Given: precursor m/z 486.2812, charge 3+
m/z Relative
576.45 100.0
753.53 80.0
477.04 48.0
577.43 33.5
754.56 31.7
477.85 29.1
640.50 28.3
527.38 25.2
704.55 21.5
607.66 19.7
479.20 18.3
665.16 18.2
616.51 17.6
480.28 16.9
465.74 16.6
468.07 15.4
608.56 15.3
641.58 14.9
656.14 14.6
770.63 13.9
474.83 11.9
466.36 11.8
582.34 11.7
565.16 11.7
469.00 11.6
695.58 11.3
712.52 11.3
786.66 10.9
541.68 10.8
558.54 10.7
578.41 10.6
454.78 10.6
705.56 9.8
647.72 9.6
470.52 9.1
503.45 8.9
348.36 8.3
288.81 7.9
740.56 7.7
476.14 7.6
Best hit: SRPGEIIKPGQFK
Posterior probability: 99%
Alternatives: nothing close
Modifications: none; Calculated monoisotopic mass: 1455.8198 Da; Intensity explained: 49%; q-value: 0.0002; Species: Selaginella moellendorffii
Identified fragments:
- 576.45: y5
- 753.53: b7
- 577.43: y5 M+1
- 754.56: b7 M+1
- 640.50: b6
- 527.38: b5
- 704.55: y6
- 607.66: y11 2+
- 641.58: b6 M+1
- 656.14: b12 2+
- 705.56: y6 M+1
- 288.81: y5 2+

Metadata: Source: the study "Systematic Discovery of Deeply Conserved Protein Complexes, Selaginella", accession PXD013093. Derived from Selaginella moellendorffii. Recorded for this sample: run type: fraction series; material: green tissue; extract: native protein extract, size exclusion chromatography; fraction: SEC fraction 04. Enzymatic digestion was performed using trypsin. What were the spectra measured on? Orbitrap Fusion Lumos. Low-resolution MS/MS; allow 0.5 m/z on fragment masses.